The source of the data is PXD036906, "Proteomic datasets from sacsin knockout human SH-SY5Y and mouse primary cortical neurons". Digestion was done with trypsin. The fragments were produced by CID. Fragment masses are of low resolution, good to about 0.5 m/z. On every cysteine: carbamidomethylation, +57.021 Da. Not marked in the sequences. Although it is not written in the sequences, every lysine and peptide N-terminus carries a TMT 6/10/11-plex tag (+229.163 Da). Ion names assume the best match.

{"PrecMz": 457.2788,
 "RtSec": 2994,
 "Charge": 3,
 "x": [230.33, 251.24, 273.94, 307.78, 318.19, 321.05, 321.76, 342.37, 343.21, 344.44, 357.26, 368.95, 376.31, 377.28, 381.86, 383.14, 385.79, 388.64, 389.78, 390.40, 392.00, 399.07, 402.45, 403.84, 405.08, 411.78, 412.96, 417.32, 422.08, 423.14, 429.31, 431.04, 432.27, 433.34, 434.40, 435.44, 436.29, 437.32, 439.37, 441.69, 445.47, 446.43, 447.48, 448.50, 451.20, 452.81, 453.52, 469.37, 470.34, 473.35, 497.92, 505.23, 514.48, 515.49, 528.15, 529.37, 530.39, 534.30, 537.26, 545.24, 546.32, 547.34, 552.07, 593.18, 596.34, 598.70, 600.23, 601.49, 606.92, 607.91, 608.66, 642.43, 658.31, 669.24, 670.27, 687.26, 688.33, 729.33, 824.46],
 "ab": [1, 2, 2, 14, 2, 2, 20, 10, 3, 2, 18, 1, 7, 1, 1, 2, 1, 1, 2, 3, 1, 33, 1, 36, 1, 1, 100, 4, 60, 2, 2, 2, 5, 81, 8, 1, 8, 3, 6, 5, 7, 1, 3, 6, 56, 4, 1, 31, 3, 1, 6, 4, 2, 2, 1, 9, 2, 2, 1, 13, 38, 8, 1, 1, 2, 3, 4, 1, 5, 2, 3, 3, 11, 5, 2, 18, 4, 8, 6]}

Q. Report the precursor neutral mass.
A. 1368.815 Da, obtained as 3 × (m/z − 1.00728).

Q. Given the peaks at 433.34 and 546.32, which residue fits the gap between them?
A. The gap equals 112.98 and corresponds to leucine or isoleucine (L/I), which has a residue mass of 113.08.

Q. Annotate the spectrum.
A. b6^2 (412.96), y2 (433.34), parent-H2O^3 (451.20), y3 (546.32), b6-H2O^2 (403.84), b7^2 (469.37), y4^2 (342.37), b3 (529.37), y3 isotope (547.34), y2 isotope (434.40), y1 (376.31), b8^2 (497.92), b6 (824.46), y8^2 (514.48), b3 isotope (530.39), y1 isotope (377.28)

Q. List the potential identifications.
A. LGEASHLGK, probability 99%

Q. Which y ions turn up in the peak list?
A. y1, y2, y3, y4 and y8.

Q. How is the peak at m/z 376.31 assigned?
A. Peak m/z 376.31 -> y1: the last residue (K), charge 1+.